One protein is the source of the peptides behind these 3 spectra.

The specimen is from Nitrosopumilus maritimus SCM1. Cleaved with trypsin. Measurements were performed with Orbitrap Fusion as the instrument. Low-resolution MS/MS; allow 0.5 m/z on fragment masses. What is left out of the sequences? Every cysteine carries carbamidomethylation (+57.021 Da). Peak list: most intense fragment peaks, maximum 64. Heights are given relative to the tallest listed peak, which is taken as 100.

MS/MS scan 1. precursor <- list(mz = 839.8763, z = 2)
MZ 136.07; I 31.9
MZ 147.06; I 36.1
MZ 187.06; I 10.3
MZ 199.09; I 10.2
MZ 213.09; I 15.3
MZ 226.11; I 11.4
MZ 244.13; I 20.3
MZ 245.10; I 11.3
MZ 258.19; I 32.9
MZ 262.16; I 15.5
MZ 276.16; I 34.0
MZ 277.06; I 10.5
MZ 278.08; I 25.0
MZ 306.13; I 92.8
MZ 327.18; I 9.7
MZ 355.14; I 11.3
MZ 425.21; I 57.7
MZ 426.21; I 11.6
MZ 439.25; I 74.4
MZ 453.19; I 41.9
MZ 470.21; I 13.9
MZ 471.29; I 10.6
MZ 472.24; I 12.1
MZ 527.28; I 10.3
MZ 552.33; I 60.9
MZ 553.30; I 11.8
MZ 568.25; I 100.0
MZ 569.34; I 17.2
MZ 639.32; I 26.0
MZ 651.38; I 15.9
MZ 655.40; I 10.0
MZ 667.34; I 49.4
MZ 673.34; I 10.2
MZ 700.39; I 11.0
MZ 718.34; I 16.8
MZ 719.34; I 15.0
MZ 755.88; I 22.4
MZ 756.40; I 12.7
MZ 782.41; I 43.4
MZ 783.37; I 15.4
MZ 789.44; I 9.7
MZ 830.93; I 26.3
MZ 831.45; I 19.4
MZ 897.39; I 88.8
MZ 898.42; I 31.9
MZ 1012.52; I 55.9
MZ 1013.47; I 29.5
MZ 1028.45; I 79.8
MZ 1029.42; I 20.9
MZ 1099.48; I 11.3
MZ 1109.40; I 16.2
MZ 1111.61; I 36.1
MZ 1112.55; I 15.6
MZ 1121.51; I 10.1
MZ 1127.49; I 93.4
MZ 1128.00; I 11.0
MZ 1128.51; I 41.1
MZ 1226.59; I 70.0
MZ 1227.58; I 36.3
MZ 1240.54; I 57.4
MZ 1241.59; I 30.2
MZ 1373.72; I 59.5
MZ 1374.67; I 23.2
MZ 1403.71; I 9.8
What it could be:
1) (-17.03)-QGHFDVDDMVLYEK (prob. 0.99)
Assignments: 568.25 [b5]; 1127.49 [b10]; 306.13 [b3]; 897.39 [y7 or b8]; 1028.45 [b9]; 439.25 [y3]; 1226.59 [y10]; 552.33 [y4]; 1373.72 [y11]; 425.21 [a4]; 1240.54 [b11]; 1012.52 [y8]; 667.34 [b6]; 782.41 [y6]; 453.19 [b4]; 1227.58 [y10 M+1]; 1111.61 [y9]; 147.06 [y1]; 276.16 [y2]; 258.19 [y2-H2O]; 136.07 [imm. Y]; 1241.59 [b11 M+1]; 1013.47 [y8 M+1]; 830.93 [p-H2O(2+)]; 639.32 [a6]; 278.08 [a3]; 1374.67 [y11 M+1]; 755.88 [y12(2+)]; 1029.42 [b9 M+1]; 569.34 [b5 M+1]; 1109.40 [b10-H2O]; 651.38 [y5]; 1112.55 [y9 M+1]; 783.37 [y6 M+1]; 553.30 [y4 M+1]; 1099.48 [a10]; 1403.71 [b12]

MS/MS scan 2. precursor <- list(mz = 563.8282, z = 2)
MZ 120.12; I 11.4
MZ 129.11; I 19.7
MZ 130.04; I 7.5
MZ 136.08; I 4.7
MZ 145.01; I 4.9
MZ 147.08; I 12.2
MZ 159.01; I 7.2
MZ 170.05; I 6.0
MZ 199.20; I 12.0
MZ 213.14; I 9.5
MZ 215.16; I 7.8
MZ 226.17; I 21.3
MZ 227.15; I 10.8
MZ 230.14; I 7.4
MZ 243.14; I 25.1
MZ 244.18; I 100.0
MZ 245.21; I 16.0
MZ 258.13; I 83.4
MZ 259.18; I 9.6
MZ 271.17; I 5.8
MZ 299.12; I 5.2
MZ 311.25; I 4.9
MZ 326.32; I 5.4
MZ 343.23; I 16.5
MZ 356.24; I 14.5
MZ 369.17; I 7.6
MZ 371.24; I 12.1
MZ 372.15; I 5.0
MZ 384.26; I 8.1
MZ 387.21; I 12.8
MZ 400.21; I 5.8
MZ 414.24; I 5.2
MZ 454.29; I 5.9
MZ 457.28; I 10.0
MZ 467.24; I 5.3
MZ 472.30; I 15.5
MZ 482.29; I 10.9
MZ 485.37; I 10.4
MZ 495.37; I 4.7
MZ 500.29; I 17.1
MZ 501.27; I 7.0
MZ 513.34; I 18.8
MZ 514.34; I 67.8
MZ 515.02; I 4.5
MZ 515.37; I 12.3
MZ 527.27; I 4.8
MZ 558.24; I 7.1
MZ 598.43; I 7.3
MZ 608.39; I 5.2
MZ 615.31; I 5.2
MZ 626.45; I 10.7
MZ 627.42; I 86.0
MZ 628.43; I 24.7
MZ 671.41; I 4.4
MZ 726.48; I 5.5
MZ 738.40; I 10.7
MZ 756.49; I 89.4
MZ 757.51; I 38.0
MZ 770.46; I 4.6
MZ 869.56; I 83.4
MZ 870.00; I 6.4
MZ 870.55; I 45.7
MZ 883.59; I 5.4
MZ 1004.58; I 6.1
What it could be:
1) SGILELGGGVPK (prob. 0.99)
Assignments: 244.18 [y2]; 756.49 [y8]; 627.42 [y7]; 258.13 [b3]; 869.56 [y9]; 514.34 [y6]; 757.51 [y8 M+1]; 628.43 [y7 M+1]; 226.17 [y2-H2O]; 129.11 [y1-H2O]; 500.29 [b5]; 343.23 [y3]; 472.30 [a5]; 147.08 [y1]; 371.24 [b4]; 482.29 [b5-H2O]; 738.40 [y8-H2O]; 457.28 [y5]; 230.14 [a3]; 501.27 [b5 M+1]; 400.21 [y4]; 883.59 [b10]; 326.32 [y3-NH3]; 145.01 [b2]

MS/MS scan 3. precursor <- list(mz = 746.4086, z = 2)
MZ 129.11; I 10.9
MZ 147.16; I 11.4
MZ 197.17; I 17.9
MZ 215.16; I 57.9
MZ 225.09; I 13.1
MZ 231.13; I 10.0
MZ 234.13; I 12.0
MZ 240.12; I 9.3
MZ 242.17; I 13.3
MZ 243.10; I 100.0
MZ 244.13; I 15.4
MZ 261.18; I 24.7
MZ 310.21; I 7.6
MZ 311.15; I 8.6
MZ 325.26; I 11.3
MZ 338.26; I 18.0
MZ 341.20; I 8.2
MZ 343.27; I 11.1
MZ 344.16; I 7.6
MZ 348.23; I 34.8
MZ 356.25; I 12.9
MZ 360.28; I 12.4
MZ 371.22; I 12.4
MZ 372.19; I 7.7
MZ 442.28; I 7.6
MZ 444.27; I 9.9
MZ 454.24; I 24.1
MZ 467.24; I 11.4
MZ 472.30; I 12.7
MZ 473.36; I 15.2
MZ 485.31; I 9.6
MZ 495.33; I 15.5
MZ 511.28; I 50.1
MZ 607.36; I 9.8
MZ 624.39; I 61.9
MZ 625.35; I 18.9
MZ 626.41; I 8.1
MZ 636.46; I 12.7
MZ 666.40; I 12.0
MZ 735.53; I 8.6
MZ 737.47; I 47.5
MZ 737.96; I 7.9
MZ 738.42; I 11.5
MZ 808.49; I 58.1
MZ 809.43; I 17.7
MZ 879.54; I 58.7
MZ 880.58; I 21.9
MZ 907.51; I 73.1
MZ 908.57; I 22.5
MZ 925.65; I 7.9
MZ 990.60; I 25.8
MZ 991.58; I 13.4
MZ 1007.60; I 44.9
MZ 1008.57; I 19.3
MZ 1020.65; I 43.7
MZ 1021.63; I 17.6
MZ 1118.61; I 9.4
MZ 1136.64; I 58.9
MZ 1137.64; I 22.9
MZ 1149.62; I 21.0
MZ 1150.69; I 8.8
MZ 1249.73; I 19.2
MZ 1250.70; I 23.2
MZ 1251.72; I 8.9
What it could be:
1) ELLEQAAILYNSK (prob. 0.99)
Assignments: 243.10 [b2]; 624.39 [y5]; 1136.64 [y10]; 879.54 [y8]; 808.49 [y7]; 215.16 [a2]; 511.28 [y4]; 1007.60 [y9]; 348.23 [y3]; 990.60 [y9-NH3]; 1137.64 [y10 M+1]; 880.58 [y8 M+1]; 1008.57 [y9 M+1]; 1249.73 [y11]; 625.35 [y5 M+1]; 338.26 [b3-H2O]; 809.43 [y7 M+1]; 991.58 [y9-NH3 M+1]; 225.09 [b2-H2O]; 356.25 [b3]; 666.40 [b6-H2O]; 234.13 [y2]; 467.24 [b4-H2O]; 147.16 [y1]; 129.11 [y1-H2O]; 607.36 [y5-NH3]; 485.31 [b4]; 1118.61 [y10-H2O]

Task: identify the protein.
Probable deoxyhypusine synthase 2 (Nmar_0928, A9A2B3).

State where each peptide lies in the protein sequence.
QGHFDVDDMVLYEK (106-119), ELLEQAAILYNSK (221-233), SGILELGGGVPK (235-246).

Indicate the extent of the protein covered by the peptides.
They account for 39 of the protein's 354 residues (11%).